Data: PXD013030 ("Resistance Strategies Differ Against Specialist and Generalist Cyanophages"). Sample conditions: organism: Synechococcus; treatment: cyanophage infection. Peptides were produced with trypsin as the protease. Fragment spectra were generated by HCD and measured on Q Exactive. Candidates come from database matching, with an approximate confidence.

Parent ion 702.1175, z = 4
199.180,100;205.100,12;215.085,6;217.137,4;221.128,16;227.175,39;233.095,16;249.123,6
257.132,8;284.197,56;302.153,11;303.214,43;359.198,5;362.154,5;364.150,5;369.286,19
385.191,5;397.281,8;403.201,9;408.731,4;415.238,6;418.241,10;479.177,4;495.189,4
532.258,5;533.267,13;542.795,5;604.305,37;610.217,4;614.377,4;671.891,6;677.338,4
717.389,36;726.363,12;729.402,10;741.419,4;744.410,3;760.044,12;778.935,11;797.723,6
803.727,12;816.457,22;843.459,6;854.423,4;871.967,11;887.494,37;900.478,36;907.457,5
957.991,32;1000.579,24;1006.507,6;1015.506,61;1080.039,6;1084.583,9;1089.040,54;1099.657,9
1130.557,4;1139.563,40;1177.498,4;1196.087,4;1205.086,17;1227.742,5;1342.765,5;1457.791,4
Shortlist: unassigned